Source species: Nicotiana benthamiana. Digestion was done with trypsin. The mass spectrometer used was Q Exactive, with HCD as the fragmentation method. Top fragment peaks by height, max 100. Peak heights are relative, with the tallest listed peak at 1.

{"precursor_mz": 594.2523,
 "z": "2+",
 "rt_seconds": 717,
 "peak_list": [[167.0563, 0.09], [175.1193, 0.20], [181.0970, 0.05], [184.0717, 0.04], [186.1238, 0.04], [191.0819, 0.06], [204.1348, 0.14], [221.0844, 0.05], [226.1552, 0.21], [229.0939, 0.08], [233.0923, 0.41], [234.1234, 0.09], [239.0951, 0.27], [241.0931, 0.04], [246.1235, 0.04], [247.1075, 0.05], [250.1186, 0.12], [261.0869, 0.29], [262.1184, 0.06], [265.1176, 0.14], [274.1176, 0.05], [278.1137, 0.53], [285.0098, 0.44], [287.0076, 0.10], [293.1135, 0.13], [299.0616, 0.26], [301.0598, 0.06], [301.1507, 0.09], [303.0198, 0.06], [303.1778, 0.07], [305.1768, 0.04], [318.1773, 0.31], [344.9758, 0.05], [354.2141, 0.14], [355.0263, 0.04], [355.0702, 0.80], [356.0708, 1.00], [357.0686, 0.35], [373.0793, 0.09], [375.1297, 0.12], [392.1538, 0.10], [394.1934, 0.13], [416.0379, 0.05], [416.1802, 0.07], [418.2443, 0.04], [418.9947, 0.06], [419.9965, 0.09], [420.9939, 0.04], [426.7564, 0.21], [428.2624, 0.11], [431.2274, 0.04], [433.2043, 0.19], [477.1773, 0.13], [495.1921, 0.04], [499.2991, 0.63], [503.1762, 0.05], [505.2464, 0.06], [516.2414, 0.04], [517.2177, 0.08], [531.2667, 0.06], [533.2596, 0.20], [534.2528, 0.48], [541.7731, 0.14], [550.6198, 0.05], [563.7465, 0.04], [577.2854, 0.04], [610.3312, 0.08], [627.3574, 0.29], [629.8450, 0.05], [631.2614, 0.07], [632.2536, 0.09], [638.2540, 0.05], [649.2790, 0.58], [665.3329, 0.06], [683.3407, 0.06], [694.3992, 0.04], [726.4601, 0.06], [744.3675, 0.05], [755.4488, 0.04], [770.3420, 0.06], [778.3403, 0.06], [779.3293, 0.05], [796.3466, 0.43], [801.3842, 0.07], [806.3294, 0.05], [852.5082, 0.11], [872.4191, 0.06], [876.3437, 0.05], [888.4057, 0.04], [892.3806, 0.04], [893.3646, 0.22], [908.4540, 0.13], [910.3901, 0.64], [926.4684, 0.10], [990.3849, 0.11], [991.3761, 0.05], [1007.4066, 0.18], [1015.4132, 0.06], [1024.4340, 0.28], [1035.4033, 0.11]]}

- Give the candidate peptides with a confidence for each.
  YNNFDTDNGK
Certainty: 99%
Close rivals: none found

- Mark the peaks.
  y2: 204.1348
y3: 318.1773
y4: 433.2043
y5: 534.2528
y6: 649.2790
y7: 796.3466
y8: 910.3901
y9: 1024.4340
b2: 278.1137
b3: 392.1538
y2-H2O: 186.1238
y3-NH3: 301.1507
y4-NH3: 416.1802
y5-H2O: 516.2414
y6-NH3: 632.2536
y7-H2O: 778.3403
y8-H2O: 892.3806
y8-NH3: 893.3646
y9-NH3: 1007.4066
b2-NH3: 261.0869
b3-NH3: 375.1297
a2: 250.1186

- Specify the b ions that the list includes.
  b2 and b3.

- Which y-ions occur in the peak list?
  y2, y3, y4, y5, y6, y7, y8 and y9.